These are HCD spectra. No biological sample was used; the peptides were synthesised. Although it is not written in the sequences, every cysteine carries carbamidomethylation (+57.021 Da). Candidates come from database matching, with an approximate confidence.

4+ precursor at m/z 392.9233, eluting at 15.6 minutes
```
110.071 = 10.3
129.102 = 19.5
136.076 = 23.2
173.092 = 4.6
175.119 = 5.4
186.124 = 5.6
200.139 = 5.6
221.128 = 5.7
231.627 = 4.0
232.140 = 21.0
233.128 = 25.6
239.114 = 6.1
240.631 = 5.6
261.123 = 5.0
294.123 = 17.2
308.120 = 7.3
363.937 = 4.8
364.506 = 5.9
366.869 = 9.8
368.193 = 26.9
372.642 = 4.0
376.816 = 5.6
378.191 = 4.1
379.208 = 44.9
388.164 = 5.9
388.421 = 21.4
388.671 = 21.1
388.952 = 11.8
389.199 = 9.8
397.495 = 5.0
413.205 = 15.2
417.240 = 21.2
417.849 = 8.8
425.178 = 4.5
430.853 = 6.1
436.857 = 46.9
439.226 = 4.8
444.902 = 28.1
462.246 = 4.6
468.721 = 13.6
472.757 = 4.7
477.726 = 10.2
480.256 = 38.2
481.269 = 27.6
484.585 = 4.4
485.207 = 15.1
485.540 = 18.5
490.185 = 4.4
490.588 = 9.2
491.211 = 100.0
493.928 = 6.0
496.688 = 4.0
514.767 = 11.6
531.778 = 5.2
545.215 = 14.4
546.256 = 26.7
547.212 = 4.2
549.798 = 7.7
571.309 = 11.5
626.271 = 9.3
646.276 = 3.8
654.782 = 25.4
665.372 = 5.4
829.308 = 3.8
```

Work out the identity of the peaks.
* 175.119 = y1
* 232.140 = y2
* 379.208 = y3
* 480.256 = y4
* 240.631 = y4++
* 665.372 = y6
* 413.205 = y7++
* 477.726 = y8++
* 546.256 = y9++
* 364.506 = y9+++
* 626.271 = y10++
* 417.849 = y10+++
* 654.782 = y11++
* 436.857 = y11+++
* 491.211 = y12+++
* 261.123 = b2
* 308.120 = b5++
* 372.642 = b6++
* 545.215 = b9++
* 397.495 = b10+++
* 462.246 = y4-H2O
* 231.627 = y4-H2O++
* 468.721 = y8-H2O++
* 233.128 = a2
* 388.421 = precursor-H2O++++
* 388.671 = precursor-NH3++++
* 186.124 = GK internal
* 110.071 = imm. H
* 136.076 = imm. Y

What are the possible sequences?
1) PYGCHECGKTFGR (99%)

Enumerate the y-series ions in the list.
y1, y2, y3, y4, y6, y7, y8, y9, y10, y11 and y12.